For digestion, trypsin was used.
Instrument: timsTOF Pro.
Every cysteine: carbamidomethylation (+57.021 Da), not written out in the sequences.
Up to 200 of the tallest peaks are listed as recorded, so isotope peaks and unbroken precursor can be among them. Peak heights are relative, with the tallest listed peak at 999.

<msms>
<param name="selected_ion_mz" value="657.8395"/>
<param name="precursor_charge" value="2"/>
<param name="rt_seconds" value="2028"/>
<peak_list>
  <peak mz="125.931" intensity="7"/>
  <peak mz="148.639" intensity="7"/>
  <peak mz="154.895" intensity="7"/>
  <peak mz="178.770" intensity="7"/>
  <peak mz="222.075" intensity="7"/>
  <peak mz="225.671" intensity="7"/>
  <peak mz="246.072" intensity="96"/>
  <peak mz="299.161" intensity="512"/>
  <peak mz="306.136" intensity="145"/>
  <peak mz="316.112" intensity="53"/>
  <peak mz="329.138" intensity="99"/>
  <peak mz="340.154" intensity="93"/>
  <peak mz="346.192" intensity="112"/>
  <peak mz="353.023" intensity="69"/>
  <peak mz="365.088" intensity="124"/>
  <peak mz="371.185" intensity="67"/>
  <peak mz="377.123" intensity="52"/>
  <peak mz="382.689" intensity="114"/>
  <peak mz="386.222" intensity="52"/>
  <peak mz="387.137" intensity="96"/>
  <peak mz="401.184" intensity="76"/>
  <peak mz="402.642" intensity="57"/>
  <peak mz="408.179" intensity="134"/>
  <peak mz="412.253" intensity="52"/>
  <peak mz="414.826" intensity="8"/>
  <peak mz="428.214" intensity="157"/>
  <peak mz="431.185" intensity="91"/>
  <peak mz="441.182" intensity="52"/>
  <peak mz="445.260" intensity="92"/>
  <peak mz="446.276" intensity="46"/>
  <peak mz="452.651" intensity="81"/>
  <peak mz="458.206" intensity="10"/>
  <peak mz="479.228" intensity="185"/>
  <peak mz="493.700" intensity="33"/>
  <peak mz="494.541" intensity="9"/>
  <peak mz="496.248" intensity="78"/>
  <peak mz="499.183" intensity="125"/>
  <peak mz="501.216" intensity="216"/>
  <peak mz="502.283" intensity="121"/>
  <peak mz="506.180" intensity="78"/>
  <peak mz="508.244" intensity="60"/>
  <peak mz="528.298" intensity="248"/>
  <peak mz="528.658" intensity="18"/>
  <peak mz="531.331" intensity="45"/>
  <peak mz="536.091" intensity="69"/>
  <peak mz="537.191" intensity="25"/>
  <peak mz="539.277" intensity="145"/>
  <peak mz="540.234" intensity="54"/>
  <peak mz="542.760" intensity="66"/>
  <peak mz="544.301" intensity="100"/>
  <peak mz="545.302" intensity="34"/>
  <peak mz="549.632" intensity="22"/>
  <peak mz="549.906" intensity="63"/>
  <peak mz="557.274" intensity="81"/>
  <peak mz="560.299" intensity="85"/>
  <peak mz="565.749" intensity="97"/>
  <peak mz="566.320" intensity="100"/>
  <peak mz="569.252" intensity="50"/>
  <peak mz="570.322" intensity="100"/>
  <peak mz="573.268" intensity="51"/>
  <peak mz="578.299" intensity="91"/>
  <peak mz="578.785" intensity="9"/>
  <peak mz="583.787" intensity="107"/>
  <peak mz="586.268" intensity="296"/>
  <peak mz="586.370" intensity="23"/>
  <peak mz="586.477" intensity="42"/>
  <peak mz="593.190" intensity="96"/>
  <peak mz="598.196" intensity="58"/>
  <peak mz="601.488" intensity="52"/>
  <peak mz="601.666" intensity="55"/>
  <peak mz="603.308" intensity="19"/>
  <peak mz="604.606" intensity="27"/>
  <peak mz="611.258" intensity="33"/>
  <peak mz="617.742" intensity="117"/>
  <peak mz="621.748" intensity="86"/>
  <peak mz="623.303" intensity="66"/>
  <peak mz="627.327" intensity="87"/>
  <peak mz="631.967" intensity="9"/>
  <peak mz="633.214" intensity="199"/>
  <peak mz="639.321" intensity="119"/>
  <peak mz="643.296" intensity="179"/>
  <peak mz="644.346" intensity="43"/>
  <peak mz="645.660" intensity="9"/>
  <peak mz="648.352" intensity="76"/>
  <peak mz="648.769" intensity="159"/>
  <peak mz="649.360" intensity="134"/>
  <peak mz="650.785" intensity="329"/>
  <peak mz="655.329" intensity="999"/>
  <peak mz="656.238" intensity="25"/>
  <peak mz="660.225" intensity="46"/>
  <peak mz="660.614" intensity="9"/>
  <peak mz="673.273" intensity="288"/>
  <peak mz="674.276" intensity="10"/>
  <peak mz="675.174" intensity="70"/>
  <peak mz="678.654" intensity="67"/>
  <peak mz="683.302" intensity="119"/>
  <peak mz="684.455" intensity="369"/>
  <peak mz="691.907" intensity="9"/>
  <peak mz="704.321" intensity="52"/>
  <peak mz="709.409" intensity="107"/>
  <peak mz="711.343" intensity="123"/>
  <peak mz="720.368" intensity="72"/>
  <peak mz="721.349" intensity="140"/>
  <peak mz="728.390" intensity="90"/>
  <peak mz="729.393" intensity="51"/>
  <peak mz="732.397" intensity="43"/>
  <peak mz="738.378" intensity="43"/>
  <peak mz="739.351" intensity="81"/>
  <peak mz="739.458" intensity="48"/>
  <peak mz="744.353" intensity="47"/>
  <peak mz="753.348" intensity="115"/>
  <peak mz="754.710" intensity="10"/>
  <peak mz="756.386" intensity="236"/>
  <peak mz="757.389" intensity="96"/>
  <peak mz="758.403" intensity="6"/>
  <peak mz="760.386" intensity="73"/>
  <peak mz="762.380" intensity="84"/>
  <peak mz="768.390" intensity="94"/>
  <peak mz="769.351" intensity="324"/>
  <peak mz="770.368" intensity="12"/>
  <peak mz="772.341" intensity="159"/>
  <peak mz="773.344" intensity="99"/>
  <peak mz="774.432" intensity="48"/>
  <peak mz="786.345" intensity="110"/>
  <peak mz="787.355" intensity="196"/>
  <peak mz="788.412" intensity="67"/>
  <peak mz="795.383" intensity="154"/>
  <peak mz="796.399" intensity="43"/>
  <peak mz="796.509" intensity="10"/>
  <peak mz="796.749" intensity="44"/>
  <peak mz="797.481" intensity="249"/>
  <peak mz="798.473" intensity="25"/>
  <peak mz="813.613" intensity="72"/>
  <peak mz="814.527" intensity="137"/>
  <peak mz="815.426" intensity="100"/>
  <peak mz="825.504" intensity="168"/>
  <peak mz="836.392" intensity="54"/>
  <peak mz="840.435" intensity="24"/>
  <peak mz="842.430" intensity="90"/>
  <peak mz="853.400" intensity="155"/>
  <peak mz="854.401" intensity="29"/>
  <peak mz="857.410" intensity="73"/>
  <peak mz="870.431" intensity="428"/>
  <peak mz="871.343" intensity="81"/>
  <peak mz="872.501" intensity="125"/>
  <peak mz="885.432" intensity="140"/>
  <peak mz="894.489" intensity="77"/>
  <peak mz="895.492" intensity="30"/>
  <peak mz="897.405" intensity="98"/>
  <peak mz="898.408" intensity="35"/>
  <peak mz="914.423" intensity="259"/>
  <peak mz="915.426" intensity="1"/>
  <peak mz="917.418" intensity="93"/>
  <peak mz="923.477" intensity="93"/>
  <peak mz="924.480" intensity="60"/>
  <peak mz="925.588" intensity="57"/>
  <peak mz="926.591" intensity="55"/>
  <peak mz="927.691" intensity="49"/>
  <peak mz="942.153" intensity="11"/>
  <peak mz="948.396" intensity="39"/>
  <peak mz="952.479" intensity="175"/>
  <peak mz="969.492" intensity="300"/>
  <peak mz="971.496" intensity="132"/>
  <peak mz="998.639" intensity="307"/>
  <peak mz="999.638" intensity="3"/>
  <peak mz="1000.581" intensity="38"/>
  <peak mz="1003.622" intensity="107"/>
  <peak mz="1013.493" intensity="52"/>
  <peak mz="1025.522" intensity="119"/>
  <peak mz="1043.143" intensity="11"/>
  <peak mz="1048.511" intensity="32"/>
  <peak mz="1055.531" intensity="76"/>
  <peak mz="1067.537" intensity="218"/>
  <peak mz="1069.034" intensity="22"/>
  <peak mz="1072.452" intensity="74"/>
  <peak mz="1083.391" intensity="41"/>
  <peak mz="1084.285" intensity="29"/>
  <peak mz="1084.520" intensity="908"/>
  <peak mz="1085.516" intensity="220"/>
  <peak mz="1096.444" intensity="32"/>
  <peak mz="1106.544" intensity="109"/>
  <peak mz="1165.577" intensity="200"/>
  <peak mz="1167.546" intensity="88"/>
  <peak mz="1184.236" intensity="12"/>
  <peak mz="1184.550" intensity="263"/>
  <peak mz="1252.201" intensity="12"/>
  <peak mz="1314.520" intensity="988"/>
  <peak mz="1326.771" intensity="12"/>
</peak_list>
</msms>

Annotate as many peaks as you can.
y3+: 346.19
b4+: 412.25
y4+: 445.26
y5+: 502.28
b6+: 655.33
a7+: 728.39
a7+ iso1: 729.39
b7-H2O+: 738.38
b7-NH3+: 739.35
b7+: 756.39
b7+ iso1: 757.39
y8+: 788.41
b8-H2O+: 795.38
a9+: 842.43
b9-NH3+: 853.40
b9-NH3+ iso1: 854.40
b9+: 870.43
y9-H2O+: 885.43
b10-NH3+: 952.48
b10+: 969.49
b11+: 1084.52
b11+ iso1: 1085.52
b12-H2O+: 1165.58

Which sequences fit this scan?
AVQIDQTGGVDVL - 99%

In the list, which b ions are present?
b4, b6, b7, b9, b10 and b11.